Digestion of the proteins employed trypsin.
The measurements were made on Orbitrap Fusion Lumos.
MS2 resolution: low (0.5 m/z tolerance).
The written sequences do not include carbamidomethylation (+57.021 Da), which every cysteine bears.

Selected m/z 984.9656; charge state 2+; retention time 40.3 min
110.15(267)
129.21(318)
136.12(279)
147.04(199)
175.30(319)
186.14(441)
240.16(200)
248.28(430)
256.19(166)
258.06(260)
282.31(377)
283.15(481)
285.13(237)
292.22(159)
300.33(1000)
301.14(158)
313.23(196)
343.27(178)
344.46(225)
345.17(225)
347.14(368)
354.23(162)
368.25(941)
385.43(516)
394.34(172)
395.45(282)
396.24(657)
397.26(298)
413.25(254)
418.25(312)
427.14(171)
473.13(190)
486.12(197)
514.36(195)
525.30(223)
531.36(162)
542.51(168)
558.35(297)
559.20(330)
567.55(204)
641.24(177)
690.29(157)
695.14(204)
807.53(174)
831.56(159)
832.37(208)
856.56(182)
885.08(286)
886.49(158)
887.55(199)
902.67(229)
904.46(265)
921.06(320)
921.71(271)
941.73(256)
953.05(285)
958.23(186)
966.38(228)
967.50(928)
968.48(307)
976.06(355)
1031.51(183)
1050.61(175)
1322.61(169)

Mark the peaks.
147.04: y1 +K | 248.28: y2 +T | 347.14: y3 +V | 418.25: y4 +A | 807.53: y8 | 525.30: y10++ +QN | 1322.61: y13 +GDT | 921.06: y18++ | 186.14: b2 +QG | 300.33: b3 +N | 413.25: b4 +I | 129.21: y1-H2O | 514.36: y5-H2O | 904.46: y9-NH3 | 282.31: b3-H2O | 283.15: b3-NH3 | 396.24: b4-NH3 | 558.35: b5-H2O | 559.20: b5-NH3 | 1031.51: b10-NH3 or y10-H2O | 976.06: p-H2O++ | 136.12: imm(Y)

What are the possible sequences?
QGNIYAGDTQNSTSNAVTK
Posterior probability: 0.99